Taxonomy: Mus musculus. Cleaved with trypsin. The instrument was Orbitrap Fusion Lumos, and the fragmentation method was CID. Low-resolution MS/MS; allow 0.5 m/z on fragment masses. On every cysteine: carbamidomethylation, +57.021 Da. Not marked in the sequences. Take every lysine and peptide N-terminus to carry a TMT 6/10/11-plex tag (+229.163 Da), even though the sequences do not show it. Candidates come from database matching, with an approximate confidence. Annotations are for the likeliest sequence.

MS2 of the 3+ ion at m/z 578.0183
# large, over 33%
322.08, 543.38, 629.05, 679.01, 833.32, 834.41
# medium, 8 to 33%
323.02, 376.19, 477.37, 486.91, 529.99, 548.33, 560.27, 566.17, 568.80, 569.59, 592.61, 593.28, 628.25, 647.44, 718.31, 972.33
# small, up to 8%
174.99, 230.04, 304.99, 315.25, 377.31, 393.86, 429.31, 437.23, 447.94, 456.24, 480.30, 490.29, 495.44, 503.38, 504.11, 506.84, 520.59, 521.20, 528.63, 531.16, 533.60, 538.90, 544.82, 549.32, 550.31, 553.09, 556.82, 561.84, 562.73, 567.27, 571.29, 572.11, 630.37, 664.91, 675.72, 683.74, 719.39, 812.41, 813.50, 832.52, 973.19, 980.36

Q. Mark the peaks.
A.
376.19,y1
477.37,y2
548.33,y3
647.44,y4
490.29,b2
972.33,b7
486.91,b7(2+)
543.38,b8(2+)
592.61,b9(2+)
628.25,b10(2+)
549.32,y3+i
973.19,b7+i

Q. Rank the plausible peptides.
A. FLPAQADIVATK
Probability: 99%

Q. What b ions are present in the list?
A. b2, b7, b8, b9 and b10.